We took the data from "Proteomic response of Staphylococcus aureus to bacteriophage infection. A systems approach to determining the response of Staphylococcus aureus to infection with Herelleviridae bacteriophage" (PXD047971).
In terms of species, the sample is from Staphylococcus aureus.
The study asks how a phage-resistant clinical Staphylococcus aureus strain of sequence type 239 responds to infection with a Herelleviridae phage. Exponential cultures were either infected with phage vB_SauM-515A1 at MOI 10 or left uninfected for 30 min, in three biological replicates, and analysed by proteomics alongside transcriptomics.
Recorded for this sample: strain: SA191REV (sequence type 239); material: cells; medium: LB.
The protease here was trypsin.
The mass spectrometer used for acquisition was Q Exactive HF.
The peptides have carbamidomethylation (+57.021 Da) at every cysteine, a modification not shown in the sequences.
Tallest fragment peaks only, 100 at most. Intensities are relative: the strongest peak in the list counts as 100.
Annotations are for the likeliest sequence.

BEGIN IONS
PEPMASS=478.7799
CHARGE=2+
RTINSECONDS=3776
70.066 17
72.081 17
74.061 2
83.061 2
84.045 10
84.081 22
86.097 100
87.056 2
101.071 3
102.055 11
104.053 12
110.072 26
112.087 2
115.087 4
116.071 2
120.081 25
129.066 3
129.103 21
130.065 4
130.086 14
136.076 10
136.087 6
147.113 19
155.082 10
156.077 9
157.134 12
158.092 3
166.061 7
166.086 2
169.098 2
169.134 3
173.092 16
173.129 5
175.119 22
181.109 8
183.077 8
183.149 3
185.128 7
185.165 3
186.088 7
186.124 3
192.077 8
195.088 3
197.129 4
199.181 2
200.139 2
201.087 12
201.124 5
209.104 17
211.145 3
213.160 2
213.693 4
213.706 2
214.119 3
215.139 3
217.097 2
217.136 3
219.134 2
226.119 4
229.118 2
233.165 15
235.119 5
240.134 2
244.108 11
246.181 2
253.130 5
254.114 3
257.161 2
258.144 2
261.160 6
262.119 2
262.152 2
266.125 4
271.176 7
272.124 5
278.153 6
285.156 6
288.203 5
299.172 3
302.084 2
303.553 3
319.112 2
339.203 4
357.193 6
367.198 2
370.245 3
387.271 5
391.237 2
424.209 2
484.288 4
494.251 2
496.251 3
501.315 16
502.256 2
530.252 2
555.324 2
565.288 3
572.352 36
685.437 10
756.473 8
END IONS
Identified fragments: {"175.119": "y1 +R", "288.203": "y2 +I", "387.271": "y3 +V", "501.315": "y4 +N", "572.352": "y5 +A", "685.437": "y6 +L", "756.473": "y7 +A", "201.087": "b2 +EA", "272.124": "b3 +A", "158.092": "y1-NH3", "271.176": "y2-NH3", "370.245": "y3-NH3", "484.288": "y4-NH3", "555.324": "y5-NH3", "183.077": "b2-H2O", "254.114": "b3-H2O", "367.198": "b4-H2O", "102.055": "a1", "173.092": "a2", "285.156": "internal ANV", "299.172": "internal LAN", "72.081": "V immonium", "84.045": "E-H2O immonium", "86.097": "L/I immonium", "87.056": "N immonium", "112.087": "R-NH3 immonium"}
Top candidate: EAALANVIR (prob. 99%)
Modified residues: none
Molecular formula: C41H73N13O13
Precursor error: +0.2 ppm
Explained intensity: 42%
Cleavages seen: 7 of 8
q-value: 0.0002
Protein match: Putative cysteine ligase BshC (bshC, Q99UT3)
Organism: Staphylococcus aureus
Precursor neutral mass: 955.545 Da